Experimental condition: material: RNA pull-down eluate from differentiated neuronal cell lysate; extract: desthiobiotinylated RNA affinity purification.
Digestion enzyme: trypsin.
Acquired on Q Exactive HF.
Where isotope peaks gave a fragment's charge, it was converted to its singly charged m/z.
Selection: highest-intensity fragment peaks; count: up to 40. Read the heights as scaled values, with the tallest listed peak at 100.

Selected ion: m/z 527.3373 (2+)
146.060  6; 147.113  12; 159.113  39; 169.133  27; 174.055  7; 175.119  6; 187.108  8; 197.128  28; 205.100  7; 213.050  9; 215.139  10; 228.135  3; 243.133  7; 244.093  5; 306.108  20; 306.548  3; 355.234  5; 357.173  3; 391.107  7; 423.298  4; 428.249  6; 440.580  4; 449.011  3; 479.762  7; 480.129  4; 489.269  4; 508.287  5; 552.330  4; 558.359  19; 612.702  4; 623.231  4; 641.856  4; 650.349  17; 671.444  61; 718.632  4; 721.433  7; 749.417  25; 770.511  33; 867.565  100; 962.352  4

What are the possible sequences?
  SVPVLLQLGK, 0.99

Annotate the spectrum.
{"y1": 147.113, "a2": 159.113, "int VP-CO": 169.133, "b2": 187.108, "int VP": 197.128, "int LLQ": 355.234, "int PVLL": 423.298, "y4-NH3": 428.249, "y5": 558.359, "y6": 671.444, "y7": 770.511, "y8": 867.565}

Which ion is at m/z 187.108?
At m/z 187.108: b2, corresponding to the first 2 residues (SV), charge 1+.